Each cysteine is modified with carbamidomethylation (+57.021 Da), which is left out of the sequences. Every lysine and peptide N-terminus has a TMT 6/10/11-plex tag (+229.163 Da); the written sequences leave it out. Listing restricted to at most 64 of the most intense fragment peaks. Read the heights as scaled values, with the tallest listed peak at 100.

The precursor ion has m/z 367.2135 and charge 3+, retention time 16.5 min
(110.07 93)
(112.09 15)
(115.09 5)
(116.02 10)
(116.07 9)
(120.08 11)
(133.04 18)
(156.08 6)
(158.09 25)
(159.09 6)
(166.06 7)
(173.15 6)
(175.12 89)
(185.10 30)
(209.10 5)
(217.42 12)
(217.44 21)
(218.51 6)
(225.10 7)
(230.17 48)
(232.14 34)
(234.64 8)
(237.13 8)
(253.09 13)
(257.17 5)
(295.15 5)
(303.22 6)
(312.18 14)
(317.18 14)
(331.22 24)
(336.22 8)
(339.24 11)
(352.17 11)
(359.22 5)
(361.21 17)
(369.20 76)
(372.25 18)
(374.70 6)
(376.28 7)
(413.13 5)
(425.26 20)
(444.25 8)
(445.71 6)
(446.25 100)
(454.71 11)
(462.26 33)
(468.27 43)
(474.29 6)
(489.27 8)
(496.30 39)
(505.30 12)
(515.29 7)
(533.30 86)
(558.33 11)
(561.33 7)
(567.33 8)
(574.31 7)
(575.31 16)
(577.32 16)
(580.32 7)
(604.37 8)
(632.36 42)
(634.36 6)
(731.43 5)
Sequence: MTAVVHGR [confident]
Mods: only the fixed ones
Precursor mass error: +1.4 ppm
Share of listed intensity explained: 57%
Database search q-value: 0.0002
Taxon: Rattus norvegicus
Observed mass: 1098.619 Da
Peak identities: {"110.07": "imm H", "112.09": "imm R-NH3", "158.09": "y1-NH3", "175.12": "y1", "185.10": "y3++", "230.17": "whole tag", "232.14": "y2", "234.64": "y4++", "237.13": "int VH", "352.17": "y3-NH3", "361.21": "b1", "369.20": "y3", "444.25": "b2-H2O", "462.26": "b2", "468.27": "y4", "505.30": "a3", "515.29": "b3-H2O", "533.30": "b3", "567.33": "y5", "604.37": "a4", "632.36": "b4", "731.43": "b5"}

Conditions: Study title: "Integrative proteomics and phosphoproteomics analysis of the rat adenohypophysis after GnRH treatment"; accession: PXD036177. Sample organism: Rattus norvegicus. The study asks how gonadotropin-releasing hormone (GnRH) stimulation changes protein abundance and protein phosphorylation in the rat adenohypophysis, in relation to FSH synthesis and secretion. Male rats received a GnRH analog (gonadorelin) or served as negative controls, three pooled replicates per group. Samples were TMT-labelled, combined, fractionated by high-pH HPLC and analysed for the proteome and an IMAC-enriched phosphoproteome. Conditions of this sample: material: adenohypophysis; multiplexed conditions: negative control and GnRH (gonadorelin) treated. Cleaved with trypsin. Spectra from Q Exactive HF, fragmentation method HCD.